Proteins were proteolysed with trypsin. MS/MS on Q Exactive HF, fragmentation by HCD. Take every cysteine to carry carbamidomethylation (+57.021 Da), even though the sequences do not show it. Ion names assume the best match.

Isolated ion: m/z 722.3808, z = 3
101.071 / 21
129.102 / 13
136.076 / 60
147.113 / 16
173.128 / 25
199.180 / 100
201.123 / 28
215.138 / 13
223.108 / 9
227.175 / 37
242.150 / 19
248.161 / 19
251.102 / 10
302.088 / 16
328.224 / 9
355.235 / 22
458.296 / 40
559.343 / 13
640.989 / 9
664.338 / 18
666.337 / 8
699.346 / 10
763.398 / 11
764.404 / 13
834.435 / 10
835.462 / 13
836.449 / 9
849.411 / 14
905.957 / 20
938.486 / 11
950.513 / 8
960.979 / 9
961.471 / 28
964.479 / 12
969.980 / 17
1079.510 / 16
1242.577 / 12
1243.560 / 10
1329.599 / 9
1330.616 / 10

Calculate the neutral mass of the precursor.
2164.121 Da; that is (m/z − 1.00728) times 3.

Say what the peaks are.
imm Q: 101.071
y(1)-H2O: 129.102
imm Y: 136.076
y(1): 147.113
a(2): 199.180
int. IT: 215.138
b(2): 227.175
int. LQ: 242.150
y(2): 248.161
b(3): 355.235
y(4): 458.296
y(5): 559.343
y(11)++: 699.346
y(14)++: 849.411
y(15)++: 905.957
y(8): 950.513
y(16)-H2O++: 960.979
y(16)-NH3++: 961.471
y(16)++: 969.980

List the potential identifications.
LLQLNSVHM(ox)YDLYTPITK (confidence 99%)

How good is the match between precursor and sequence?
The theoretical m/z is 722.3819, which gives an error of -1.5 ppm.

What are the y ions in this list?
y1, y2, y4, y5, y8, y11, y14, y15 and y16.

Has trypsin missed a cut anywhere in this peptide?
Missed cleavages: none.

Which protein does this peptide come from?
Oligopeptidase F (BSQ49_03275, A0A3Q8C8Z4, Liquorilactobacillus hordei), residues 297 to 314.